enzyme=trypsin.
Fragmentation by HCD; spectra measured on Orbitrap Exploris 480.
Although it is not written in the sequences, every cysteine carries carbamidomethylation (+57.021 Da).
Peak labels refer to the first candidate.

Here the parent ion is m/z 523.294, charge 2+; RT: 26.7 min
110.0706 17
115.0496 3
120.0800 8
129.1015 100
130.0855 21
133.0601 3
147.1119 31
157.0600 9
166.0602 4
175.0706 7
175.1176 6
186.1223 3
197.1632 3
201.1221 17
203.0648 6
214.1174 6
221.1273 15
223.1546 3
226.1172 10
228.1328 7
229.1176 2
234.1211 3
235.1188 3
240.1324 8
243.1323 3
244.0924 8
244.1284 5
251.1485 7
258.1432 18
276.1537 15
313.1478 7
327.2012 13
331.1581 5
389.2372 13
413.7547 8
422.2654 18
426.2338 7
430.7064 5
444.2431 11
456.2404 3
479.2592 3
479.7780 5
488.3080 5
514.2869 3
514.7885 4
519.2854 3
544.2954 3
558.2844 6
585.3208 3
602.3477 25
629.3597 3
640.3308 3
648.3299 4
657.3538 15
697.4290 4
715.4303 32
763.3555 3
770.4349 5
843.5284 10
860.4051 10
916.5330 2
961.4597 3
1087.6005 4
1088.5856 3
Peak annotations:
ion	m/z
y1	147.1119
y2	276.1537
y3	389.2372
y4	488.3080
y5	602.3477
y6	715.4303
y7	843.5284
y7(2+)	422.2654
y8(2+)	479.7780
b2	203.0648
b3	331.1581
b4	444.2431
b5	558.2844
b6	657.3538
b7	770.4349
y1-H2O	129.1015
y1-NH3	130.0855
y2-H2O	258.1432
y5-NH3	585.3208
y7-NH3(2+)	413.7547
b3-H2O	313.1478
b4-H2O	426.2338
b6-NH3	640.3308
a2	175.0706
a6	629.3597
precursor-H2O(2+)	514.2869
NV-CO internal	186.1223
NV internal	214.1174
IN internal	228.1328
LE internal	243.1323
DK internal	244.1284
INV internal	327.2012
NVLE internal	456.2404
Leading candidate: SDKINVLEK, high, 99%
Calculated monoisotopic mass: 1044.5815 Da
Share of listed intensity explained: 70%
Bond coverage: 8 of 8
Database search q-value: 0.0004
Neutral mass: 1044.573 Da
Peptide ends: one end was not made by the enzyme
Order not fixed by the main ion series: none